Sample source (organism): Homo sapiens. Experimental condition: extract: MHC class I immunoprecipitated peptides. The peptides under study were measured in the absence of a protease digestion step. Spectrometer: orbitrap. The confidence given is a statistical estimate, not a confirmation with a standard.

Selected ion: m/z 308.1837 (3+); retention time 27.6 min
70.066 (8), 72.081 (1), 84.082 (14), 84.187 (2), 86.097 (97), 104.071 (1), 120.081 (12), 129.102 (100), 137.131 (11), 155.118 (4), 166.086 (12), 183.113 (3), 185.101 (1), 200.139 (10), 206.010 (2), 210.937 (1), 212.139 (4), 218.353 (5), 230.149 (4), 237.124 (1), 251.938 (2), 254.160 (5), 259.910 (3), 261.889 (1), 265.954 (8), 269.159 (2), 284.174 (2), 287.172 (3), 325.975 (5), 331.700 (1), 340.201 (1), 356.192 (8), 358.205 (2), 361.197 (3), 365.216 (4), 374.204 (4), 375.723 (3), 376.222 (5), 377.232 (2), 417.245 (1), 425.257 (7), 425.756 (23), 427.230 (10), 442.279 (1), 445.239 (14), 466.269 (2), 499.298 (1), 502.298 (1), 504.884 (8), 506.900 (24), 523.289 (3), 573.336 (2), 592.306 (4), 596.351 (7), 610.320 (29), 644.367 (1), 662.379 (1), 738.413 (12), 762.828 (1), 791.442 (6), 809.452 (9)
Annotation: 84.082 (imm. K-NH3); 86.097 (imm. L/I); 120.081 (imm. F); 166.086 (y1); 183.113 (y3²⁺); 237.124 (y2); 269.159 (internal AKS-H2O); 287.172 (internal AKS); 361.197 (y7-NH3²⁺); 365.216 (y3); 374.204 (internal KSGT); 466.269 (y4); 523.289 (y5); 592.306 (y6-H2O); 610.320 (y6); 738.413 (y7); 791.442 (y8-H2O); 809.452 (y8)
Potential peptides:
- IAKSGTKAF: 0.99
PTMs: none; Formula: C42H71N11O12; Error: +1.0 ppm; Matched intensity: 42%; Precursor neutral mass: 921.529 Da; Stretches of unproven order: none